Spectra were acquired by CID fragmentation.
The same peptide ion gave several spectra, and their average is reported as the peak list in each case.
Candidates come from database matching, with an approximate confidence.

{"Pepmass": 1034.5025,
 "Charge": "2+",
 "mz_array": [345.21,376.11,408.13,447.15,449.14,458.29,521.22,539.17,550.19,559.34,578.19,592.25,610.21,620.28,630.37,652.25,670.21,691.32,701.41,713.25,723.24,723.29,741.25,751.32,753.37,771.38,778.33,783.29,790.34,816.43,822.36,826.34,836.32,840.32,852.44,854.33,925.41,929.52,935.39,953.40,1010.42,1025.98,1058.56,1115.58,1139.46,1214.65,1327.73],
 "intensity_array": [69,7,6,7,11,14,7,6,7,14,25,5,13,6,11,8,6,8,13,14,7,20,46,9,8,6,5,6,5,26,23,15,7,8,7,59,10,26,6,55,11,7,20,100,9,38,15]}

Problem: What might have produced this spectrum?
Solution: AMMDEYLVGEIDAATIPTK 99%

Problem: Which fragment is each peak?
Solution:
* 345.21 = y3
* 376.11 = internal MDE
* 408.13 = internal DEY
* 449.14 = b4
* 458.29 = y4
* 521.22 = internal DEYL
* 539.17 = internal MDEY
* 550.19 = a5
* 559.34 = y5
* 578.19 = b5
* 630.37 = y6
* 701.41 = y7
* 713.25 = a6
* 723.24 = b6-H2O
* 741.25 = b6
* 816.43 = y8
* 826.34 = a7
* 836.32 = b7-H2O
* 854.33 = b7
* 925.41 = a8
* 929.52 = y9
* 935.39 = b8-H2O
* 953.40 = b8
* 1010.42 = b9
* 1025.98 = precursor-NH3^2
* 1058.56 = y10
* 1115.58 = y11
* 1139.46 = b10
* 1214.65 = y12
* 1327.73 = y13

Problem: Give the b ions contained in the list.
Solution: b4, b5, b6, b7, b8, b9 and b10.

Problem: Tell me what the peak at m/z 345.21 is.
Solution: mz=345.21; ion=y3; description=the last 3 residues (PTK), charge 1+

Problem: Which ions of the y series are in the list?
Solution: y3, y4, y5, y6, y7, y8, y9, y10, y11, y12 and y13.

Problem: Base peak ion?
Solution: Ion: y11. m/z: 1115.58. Corresponds to the last 11 residues (GEIDAATIPTK), charge 1+.